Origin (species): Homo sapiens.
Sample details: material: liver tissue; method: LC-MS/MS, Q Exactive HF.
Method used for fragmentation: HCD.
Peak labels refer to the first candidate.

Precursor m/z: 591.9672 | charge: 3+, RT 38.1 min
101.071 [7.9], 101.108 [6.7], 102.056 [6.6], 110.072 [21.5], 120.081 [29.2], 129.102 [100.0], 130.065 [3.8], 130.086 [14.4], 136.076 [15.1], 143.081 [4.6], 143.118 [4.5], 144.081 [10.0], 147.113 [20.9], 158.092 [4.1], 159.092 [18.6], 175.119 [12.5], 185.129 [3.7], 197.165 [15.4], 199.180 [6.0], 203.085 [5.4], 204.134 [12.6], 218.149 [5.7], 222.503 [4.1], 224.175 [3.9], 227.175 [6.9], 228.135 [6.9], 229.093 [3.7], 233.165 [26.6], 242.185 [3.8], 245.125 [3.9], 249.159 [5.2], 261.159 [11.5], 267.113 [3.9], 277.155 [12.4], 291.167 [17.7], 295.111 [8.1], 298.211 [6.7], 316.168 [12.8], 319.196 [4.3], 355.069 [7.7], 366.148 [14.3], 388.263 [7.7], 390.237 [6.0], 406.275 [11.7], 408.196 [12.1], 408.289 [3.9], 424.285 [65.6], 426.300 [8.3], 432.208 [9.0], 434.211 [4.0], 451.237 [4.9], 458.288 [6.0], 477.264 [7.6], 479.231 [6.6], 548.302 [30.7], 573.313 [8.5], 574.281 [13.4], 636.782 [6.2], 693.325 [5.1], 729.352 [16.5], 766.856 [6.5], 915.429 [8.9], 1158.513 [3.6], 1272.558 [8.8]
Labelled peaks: y1 (147.113), y2 (204.134), y3 (291.167), y4 (390.237), y5 (477.264), y7 (729.352), y8 (915.429), y10 (1158.513), y11 (1272.558), y11++ (636.782), y12++ (693.325), y13++ (766.856), b2 (242.185), y1-H2O (129.102), y1-NH3 (130.086), y6-H2O (574.281), b2-H2O (224.175), a1 (101.108), imm(E) (102.056), imm(H) (110.072), imm(F) (120.081), imm(W) (159.092)
Peptide: KIFINNEWHDSVSGK, probability 0.99
Calculated mass: 1772.8846 Da | Share of listed intensity explained: 45% | Bonds covered: 11 of 14 | Protein match: Aldehyde dehydrogenase 1A1 (ALDH1A1, P00352) | Location: 22-36 | Organism: Homo sapiens | Neutral mass: 1772.880 Da | Stretches of unproven order: K1-I2, N6-E7, H9-D10